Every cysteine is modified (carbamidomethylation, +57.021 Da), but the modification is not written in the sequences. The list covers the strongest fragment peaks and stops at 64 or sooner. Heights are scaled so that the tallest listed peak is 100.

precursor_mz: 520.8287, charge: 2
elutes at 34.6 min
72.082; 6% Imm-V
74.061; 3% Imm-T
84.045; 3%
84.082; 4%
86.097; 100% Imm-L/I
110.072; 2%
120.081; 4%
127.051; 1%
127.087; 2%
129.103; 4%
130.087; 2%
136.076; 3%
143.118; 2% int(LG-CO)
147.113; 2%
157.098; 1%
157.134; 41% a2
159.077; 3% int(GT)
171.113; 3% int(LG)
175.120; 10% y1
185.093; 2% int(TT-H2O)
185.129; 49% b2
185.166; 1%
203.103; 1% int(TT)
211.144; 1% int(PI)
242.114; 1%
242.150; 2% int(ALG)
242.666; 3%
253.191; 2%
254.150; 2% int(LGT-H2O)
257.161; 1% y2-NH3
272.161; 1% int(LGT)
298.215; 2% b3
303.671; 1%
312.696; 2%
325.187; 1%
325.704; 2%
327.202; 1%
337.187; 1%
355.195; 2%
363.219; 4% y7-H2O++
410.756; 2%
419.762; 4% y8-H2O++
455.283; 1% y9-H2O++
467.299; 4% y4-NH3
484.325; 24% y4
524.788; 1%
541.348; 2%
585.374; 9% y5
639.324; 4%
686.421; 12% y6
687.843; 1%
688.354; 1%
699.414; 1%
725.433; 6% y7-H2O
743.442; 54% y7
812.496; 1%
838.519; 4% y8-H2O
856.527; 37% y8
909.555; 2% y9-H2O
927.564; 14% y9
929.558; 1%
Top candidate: IALGTTPIVR (very high, 99%)
Chemical formula: C47H85N13O13; Theoretical neutral mass: 1039.6390 Da; Precursor error: +3.7 ppm; Bond coverage: 7 of 9; Residues the ladder does not order: P7-V9

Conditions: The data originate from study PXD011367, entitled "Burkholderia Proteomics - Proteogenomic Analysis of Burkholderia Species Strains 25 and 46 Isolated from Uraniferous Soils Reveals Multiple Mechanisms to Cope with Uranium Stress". The sample was sourced from Burkholderia sp. H5.7(2011). Two Burkholderia strains isolated from uranium-contaminated soil were grown in microcosms with or without uranyl nitrate to study how they cope with uranium stress. Cell proteomes from treated and untreated cultures at day 1, the time of maximum uranium depletion, were compared by label-free shotgun proteomics alongside genome sequencing. Recorded for this sample: strain: SRS-46; genome: SAMN08567954; material: cells; treatment: untreated (no uranium); dose: 0 µM uranium; time: 1 day; medium: 4 M medium with 0.04% yeast extract. Proteins were cut into peptides with trypsin. Instrument: Q Exactive.